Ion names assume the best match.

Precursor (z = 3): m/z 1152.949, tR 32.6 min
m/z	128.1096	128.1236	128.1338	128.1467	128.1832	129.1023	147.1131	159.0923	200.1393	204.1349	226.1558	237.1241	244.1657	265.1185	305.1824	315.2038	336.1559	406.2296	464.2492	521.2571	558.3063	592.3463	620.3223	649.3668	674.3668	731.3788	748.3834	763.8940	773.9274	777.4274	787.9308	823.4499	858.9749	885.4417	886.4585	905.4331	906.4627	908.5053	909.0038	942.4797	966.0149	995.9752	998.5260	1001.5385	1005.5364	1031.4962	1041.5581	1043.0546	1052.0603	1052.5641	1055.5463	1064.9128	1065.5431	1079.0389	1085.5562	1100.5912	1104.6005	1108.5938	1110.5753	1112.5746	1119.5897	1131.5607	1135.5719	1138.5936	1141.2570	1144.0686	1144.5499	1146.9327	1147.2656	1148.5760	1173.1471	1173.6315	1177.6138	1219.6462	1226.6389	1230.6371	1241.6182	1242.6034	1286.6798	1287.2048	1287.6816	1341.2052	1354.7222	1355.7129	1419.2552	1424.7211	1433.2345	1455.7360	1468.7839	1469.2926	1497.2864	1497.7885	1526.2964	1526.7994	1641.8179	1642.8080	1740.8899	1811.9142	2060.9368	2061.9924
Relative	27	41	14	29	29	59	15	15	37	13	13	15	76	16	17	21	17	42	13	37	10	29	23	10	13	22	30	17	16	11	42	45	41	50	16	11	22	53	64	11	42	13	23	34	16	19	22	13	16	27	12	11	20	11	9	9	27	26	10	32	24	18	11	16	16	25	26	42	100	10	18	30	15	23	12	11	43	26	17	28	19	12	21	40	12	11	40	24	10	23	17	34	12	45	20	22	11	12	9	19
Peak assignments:
129.1023  y1-H2O
147.1131  y1
200.1393  internal-AK
204.1349  y2
237.1241  a2
265.1185  b2
305.1824  y3
336.1559  b3
406.2296  y4
464.2492  b4
521.2571  y5
592.3463  b5
620.3223  y6
649.3668  b6
674.3668  b12²⁺
748.3834  y7
763.8940  y14²⁺
777.4274  b7
787.9308  b14²⁺
823.4499  b15²⁺
858.9749  b16²⁺
885.4417  y8
906.4627  b8
908.5053  b17²⁺
909.0038  b17²⁺ iso1
966.0149  b18²⁺
998.5260  y9
1001.5385  b19²⁺
1005.5364  b9
1043.0546  b20-H2O²⁺
1052.0603  b20²⁺
1052.5641  b20²⁺ iso1
1055.5463  y20²⁺
1104.6005  b10
1108.5938  b21²⁺
1110.5753  y21-H2O²⁺
1112.5746  y10
1119.5897  y21²⁺
1146.9327  precursor-H2O³⁺
1147.2656  precursor-NH3³⁺
1219.6462  b11
1226.6389  y23²⁺
1241.6182  y11
1286.6798  b24²⁺
1419.2552  b26²⁺
1424.7211  y27-NH3²⁺
1433.2345  y27²⁺
1455.7360  y13
1468.7839  b27²⁺
1469.2926  b27²⁺ iso1
1497.2864  y28²⁺
1497.7885  y28²⁺ iso1
1526.2964  b28²⁺
1526.7994  y14
1641.8179  y15
1642.8080  y15 iso1
1740.8899  y16
1811.9142  y17
Proposed sequence: TYAKKGQEVVDKNIAAVDATLENLHQVDTTGK (90%)
Monoisotopic mass: 3455.7896 Da | Share of listed intensity explained: 65% | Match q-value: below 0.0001 | Protein: Pyruvate flavodoxin/ferredoxin oxidoreductase domain protein (Amuc_0799, B2UQ98) | Stretches of unproven order: T1-Y2, N13-I14

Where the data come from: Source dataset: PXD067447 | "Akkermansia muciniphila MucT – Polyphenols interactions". Sample species: Akkermansia muciniphila ATCC BAA-835. Protease: trypsin. Mass spectrometer: Orbitrap Exploris 480. Fragmentation method: HCD.